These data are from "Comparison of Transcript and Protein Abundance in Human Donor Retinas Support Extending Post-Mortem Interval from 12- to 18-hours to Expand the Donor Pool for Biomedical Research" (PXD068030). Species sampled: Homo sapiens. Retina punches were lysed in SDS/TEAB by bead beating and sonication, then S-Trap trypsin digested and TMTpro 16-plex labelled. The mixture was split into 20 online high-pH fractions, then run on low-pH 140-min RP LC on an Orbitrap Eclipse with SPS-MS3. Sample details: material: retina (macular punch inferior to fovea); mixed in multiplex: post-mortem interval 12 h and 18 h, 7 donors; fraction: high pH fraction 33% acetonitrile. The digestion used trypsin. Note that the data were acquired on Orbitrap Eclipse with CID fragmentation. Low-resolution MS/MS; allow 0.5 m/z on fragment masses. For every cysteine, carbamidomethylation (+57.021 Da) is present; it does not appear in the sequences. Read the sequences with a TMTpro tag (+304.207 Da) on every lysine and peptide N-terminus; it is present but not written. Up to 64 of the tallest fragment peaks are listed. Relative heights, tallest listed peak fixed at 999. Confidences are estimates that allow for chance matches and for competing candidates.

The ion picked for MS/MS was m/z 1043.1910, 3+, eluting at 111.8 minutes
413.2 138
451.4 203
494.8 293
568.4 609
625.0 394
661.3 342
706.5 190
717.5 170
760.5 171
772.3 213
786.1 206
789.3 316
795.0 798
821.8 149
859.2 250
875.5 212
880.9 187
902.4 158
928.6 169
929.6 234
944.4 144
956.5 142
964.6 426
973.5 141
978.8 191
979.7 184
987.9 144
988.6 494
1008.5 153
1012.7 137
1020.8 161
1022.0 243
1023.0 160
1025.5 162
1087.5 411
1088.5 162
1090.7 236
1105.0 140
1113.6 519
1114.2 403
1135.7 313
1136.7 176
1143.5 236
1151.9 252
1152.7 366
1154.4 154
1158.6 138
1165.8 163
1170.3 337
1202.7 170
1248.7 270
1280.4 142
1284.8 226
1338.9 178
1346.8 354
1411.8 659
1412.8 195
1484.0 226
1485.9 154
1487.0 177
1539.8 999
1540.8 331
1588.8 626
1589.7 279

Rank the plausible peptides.
1. DNIIDLFLYQPQYLNAIQTM[+15.9949]CPH (almost certain)

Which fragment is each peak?
y3+ (413.2), y5+ (661.3), y6+ (789.3), y7+ (902.4), y8+ (973.5), y9+ (1087.5), y13+ (1588.8), y13++ (795.0), y14++ (859.2), b4+ (760.5), b5+ (875.5), b6+ (988.6), b6++ (494.8), b7+ (1135.7), b7++ (568.4), b8+ (1248.7), b8++ (625.0), b9+ (1411.8), b10+ (1539.8), b13++ (964.6), b16++ (1113.6), b17++ (1170.3), b19++ (1284.8), b22++ (1487.0), y6-NH3+ (772.3), y13-H2O++ (786.1), y9+ M+1 (1088.5), b7+ M+1 (1136.7), b9+ M+1 (1412.8), b10+ M+1 (1540.8), y13+ M+1 (1589.7)